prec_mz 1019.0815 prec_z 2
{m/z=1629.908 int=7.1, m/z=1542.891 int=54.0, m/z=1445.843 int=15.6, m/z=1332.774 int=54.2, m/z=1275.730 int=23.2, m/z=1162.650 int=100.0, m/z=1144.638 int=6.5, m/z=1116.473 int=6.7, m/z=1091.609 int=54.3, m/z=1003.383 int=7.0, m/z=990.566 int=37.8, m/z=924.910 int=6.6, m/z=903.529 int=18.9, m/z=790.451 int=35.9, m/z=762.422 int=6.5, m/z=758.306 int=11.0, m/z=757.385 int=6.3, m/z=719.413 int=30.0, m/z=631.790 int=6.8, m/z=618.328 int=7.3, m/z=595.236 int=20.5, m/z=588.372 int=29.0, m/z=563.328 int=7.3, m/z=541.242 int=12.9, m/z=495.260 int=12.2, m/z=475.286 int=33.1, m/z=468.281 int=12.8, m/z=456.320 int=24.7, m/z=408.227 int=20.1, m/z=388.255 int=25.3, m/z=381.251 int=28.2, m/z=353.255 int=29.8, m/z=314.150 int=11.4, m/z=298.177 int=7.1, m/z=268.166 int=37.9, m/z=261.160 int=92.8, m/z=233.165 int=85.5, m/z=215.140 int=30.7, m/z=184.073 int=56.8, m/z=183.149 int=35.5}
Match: IFFSPLGIATSLAMLSLGAK - 99%
Mods: none
Formula: C96H157N21O25S
Calculated monoisotopic mass: 2036.1380 Da
Error: +5.1 ppm
Intensity explained: 73%
Backbone bonds with an ion: 15 of 19
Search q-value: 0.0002
Source protein: Alpha-1-antitrypsin homolog (LOC106608112, A0A1S3SAE4)
Protein positions: 84-103
Protein's organism: Salmo salar
Neutral mass: 2036.148 Da
Termini: one end was not made by the enzyme
Order not fixed by the main ion series: I1-F2, L17-K20
Peak annotations:
a2: 233.17
b2: 261.16
int. PLG: 268.17
int. SPL: 298.18
int. PLGI: 381.25
y4: 388.26
b3: 408.23
y5: 475.29
b4: 495.26
y6: 588.37
y7: 719.41
b7: 762.42
y8: 790.45
y9: 903.53
y10: 990.57
y11: 1091.61
y12-H2O: 1144.64
y12: 1162.65
y13: 1275.73
y14: 1332.77
y15: 1445.84
y16: 1542.89
y17: 1629.91

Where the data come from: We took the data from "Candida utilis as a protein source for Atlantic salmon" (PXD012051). The sample derives from Salmo salar. Protein digestion was performed with trypsin. The spectra were recorded on Q Exactive.